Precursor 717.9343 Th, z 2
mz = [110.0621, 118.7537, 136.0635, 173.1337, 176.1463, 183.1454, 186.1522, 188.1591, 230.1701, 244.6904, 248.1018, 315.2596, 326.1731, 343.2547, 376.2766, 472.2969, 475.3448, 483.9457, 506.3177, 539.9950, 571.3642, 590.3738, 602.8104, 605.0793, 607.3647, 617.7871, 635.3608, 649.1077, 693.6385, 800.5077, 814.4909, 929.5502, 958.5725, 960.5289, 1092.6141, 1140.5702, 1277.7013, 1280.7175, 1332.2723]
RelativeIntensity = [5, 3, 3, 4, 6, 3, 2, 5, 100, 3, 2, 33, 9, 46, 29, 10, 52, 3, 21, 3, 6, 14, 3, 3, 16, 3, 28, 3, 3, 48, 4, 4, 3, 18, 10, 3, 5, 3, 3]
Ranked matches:
1. [+229.1629]-IYEPLDVK[+229.1629] | 0.99
PTMs: a TMT 6/10/11-plex tag on the N-terminus and a TMT 6/10/11-plex tag on K8
Monoisotopic mass: 1433.8536 Da
Backbone bonds with an ion: 6 of 7
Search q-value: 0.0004
From protein: Cytosolic phospholipase A2 (PLA2G4A, P47712)
Protein's organism: Homo sapiens
Observed mass: 1433.854 Da
Peaks accounted for:
| m/z | ion |
|---|---|
| 376.2766 | y1 |
| 475.3448 | y2 |
| 590.3738 | y3 |
| 800.5077 | y5 |
| 929.5502 | y6 |
| 1092.6141 | y7 |
| 343.2547 | b1 |
| 506.3177 | b2 |
| 635.3608 | b3 |
| 960.5289 | b6 |
| 315.2596 | a1 |
| 607.3647 | a3 |
| 326.1731 | internal PLD |
| 230.1701 | cleaved tag |

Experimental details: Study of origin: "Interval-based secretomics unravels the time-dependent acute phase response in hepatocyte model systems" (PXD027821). Material from Homo sapiens was analysed. Experimental condition: material: secretome (cell culture supernatant). Digested with trypsin. The instrument used was Q Exactive.